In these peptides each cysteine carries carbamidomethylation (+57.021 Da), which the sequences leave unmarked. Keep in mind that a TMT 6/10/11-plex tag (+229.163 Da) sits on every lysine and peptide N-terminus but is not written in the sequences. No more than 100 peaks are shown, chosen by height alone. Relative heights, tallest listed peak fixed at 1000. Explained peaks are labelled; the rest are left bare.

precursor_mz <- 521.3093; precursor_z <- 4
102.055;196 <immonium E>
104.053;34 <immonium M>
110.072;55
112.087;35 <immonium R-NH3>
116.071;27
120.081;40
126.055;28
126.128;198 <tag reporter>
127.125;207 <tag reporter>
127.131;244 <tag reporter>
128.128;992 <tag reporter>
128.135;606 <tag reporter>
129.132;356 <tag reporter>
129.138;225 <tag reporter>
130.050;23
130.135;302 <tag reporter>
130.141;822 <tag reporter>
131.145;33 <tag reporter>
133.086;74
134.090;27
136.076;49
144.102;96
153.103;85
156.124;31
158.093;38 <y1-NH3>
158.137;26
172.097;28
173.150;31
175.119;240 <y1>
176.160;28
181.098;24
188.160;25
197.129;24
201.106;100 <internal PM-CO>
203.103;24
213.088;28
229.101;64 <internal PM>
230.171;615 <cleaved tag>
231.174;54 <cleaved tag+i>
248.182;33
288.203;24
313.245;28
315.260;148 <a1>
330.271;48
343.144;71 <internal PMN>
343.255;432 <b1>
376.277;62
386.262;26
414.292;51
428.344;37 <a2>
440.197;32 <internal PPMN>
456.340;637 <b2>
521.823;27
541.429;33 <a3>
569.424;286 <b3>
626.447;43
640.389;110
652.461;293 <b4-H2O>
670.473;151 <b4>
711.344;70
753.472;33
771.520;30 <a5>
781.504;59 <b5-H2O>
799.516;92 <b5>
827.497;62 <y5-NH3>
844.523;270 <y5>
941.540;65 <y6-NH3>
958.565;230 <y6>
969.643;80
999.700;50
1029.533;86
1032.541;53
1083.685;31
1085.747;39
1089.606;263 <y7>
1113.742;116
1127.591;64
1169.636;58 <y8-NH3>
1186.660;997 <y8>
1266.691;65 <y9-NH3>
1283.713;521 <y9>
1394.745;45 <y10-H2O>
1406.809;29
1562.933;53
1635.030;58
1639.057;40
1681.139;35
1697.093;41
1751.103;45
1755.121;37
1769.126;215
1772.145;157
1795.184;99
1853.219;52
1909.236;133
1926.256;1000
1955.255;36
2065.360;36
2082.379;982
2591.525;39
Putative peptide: ILLTEPPMNPTKNR
How sure: firm
Modifications: only the fixed ones
Elemental formula: C87[13C]8H162N22[15N]2O25S
Monoisotopic mass: 2081.2073 Da
Error: +0.4 ppm
Share of listed intensity explained: 67%
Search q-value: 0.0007
Protein match: Actin-related protein 2 (ACTR2, P61160)
Species: Homo sapiens
Neutral mass: 2081.208 Da

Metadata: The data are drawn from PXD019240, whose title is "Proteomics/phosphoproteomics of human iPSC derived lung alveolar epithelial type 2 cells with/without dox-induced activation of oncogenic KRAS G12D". Organism of origin: Homo sapiens. The sample: strain: iPSC line with NKX2-1 GFP and SFTPC tdTomato reporters; material: iPSC-derived alveolar epithelial type 2 cells; genotype: doxycycline-inducible KRAS G12D in AAVS1; extract: whole proteome; tmt mix: doxycycline vs vehicle. Cleaved with trypsin. MS/MS acquired on Q Exactive HF-X. Fragment peaks have been charge-reduced to 1+ wherever their charge could be determined.